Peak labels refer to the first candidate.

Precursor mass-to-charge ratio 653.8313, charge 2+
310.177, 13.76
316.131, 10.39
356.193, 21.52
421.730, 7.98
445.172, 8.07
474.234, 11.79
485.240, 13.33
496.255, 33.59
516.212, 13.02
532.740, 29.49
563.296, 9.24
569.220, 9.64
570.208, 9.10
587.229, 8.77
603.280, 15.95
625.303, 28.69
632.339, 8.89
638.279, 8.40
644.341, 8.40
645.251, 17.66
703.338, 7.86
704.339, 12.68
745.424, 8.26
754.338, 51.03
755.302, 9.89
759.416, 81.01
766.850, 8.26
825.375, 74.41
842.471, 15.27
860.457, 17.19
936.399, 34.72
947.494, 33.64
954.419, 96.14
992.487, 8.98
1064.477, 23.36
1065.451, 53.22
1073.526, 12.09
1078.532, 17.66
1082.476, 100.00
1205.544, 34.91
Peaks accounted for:
* 759.416 = y6
* 947.494 = y8
* 1078.532 = y9
* 860.457 = y7
* 563.296 = y4
* 421.730 = y7-H2O 2+
Candidates, best first:
* EVMSTPVTC(+71.04)LR: 0.99
Modifications: propionamide on C9 | Calculated monoisotopic mass: 1305.6421 Da | Mass error: +4.6 ppm | Matched intensity: 17% | Backbone bonds with an ion: 5 of 10 | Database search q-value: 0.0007 | From protein: H(+)/Cl(-) exchange transporter 7 (CLCN7, P51798) | Taxon: Homo sapiens | Residues whose order the peaks leave open: E1-V2, P6-V7, T8-R11

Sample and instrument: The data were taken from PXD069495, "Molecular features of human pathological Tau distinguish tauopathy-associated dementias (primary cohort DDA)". Material from Homo sapiens was analysed. The peptides come from proteins digested with trypsin. The spectra were recorded on timsTOF Pro.